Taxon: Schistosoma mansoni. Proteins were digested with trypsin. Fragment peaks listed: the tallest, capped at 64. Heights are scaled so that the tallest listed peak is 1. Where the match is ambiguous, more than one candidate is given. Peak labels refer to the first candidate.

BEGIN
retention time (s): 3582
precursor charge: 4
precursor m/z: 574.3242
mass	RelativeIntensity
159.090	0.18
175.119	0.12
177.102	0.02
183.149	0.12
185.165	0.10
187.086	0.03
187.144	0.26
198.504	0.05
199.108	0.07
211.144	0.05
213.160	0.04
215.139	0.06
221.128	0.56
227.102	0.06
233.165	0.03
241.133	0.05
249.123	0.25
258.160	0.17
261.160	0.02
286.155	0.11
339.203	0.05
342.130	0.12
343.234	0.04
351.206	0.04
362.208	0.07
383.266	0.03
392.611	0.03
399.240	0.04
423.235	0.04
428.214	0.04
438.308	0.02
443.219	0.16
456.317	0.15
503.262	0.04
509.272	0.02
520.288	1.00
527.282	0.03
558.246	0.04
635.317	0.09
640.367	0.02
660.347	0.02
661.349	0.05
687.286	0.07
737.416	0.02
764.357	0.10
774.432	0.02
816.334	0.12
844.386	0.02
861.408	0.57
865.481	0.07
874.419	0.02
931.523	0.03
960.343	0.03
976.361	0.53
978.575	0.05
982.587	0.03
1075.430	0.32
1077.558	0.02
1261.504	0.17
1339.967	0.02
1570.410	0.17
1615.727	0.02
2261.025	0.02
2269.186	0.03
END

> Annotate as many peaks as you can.
y1 (175.12), y3 (423.24), y4 (520.29), y5 (635.32), y6 (764.36), y7 (861.41), b2 (215.14), b3 (343.23), b4 (456.32), b9 (982.59), y4-17 (503.26), y7-17 (844.39), b4-18 (438.31), b7-18 (737.42), a2 (187.14), int(PIQ) (339.20), int(PED) (342.13), int(PSDK) (428.21), int(PSDKV) (527.28)

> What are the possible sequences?
- TIKLPSDKVPIQLPEDPFTR - 0.99
Probable second peptide in the scan: TFLVWVC[+57.0215]EEDHMR (3+, m/z 574.60): b2 (249.12), b3 (362.21), y3 (443.22), y4 (558.25), y5 (687.29), y6 (816.33), y7 (976.36), y8 (1075.43), y9 (1261.50)